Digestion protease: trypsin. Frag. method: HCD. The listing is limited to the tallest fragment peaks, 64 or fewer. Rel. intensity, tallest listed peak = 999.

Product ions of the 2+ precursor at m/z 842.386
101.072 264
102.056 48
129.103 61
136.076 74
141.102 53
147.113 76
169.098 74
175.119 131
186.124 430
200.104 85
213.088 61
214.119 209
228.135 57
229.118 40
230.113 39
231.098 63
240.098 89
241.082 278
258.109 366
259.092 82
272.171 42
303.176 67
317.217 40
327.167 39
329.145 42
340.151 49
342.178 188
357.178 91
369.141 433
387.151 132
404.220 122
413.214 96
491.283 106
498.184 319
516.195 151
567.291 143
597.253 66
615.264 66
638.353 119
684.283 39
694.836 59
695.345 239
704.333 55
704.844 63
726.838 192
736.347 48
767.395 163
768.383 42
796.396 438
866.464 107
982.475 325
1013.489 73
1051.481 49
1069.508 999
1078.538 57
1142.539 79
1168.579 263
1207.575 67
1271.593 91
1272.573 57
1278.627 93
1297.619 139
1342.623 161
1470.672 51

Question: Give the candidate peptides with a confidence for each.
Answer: EEQEVSWTQYTQR
Reliability: 0.99

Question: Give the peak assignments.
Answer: 101.072: imm. Q | 102.056: a1 | 136.076: imm. Y | 175.119: y1 | 229.118: internal EV | 230.113: internal TQ | 231.098: a2 | 240.098: internal EQ-H2O | 241.082: b2-H2O | 258.109: internal EQ | 259.092: b2 | 303.176: y2 | 357.178: internal QEV | 369.141: b3-H2O | 387.151: b3 | 498.184: b4-H2O | 516.195: b4 | 567.291: y4 | 597.253: b5-H2O | 615.264: b5 | 684.283: b6-H2O | 695.345: y5 | 704.333: y11-H2O(2+) | 796.396: y6 | 982.475: y7 | 1069.508: y8 | 1168.579: y9 | 1297.619: y10

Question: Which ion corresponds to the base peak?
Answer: m/z 1069.508 is assigned as y8, that is, the last 8 residues (SWTQYTQR), charge 1+.